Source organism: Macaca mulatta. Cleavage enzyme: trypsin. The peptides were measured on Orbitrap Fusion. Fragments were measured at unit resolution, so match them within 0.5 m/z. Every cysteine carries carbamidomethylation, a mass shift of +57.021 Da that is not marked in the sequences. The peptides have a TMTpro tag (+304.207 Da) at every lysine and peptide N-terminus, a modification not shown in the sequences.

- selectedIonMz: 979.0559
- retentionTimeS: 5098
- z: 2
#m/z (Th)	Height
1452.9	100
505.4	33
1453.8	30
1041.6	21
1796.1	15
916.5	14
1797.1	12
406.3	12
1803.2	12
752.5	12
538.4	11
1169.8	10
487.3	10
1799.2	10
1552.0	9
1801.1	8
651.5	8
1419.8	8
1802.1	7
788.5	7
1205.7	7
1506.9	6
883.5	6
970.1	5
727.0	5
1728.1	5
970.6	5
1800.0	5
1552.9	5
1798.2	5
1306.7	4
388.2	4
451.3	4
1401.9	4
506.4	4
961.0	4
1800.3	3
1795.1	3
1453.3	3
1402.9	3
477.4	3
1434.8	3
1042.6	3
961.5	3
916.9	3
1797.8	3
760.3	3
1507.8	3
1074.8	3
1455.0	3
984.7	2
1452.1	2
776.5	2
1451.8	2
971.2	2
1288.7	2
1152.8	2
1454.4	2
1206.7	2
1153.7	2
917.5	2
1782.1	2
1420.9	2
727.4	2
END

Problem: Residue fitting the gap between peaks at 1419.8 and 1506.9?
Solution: The residue matching the gap of 87.1 is serine (S), residue mass 87.0.

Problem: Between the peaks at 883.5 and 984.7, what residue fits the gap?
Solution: Here the gap is 101.2, a match for threonine (T) with its residue mass of 101.0.

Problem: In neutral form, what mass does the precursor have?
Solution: The value is 1956.097 Da, the product of (m/z − 1.00728) and 2.

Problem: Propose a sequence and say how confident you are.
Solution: TVPWQGTMTLSK
Chance of being right: 0.99
Alternatives: -

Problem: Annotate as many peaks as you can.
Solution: 451.3 = y1 +K, 538.4 = y2 +S, 651.5 = y3 +L, 752.5 = y4 +T, 883.5 = y5 +M, 984.7 = y6 +T, 1041.6 = y7 +G, 1169.8 = y8 +Q, 1452.9 = y10 +PW, 727.0 = y10^2+, 1552.0 = y11 +V, 776.5 = y11^2+, 406.3 = b1 +T, 505.4 = b2 +V, 788.5 = b4 +PW, 916.5 = b5 +Q, 1074.8 = b7 +GT, 1205.7 = b8 +M, 1306.7 = b9 +T, 1419.8 = b10 +L, 1506.9 = b11 +S, 1152.8 = y8-NH3, 1434.8 = y10-H2O, 487.3 = b2-H2O, 1288.7 = b9-H2O, 1401.9 = b10-H2O, 477.4 = a2, 970.1 = p-H2O^2+, 506.4 = b2 M+1, 1042.6 = y7 M+1, 1206.7 = b8 M+1, 1420.9 = b10 M+1, 1507.8 = b11 M+1, 1552.9 = y11 M+1

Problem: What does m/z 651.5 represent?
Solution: Peak at m/z 651.5, assigned y3: the last 3 residues (LSK), charge 1+.

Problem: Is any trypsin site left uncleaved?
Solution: No.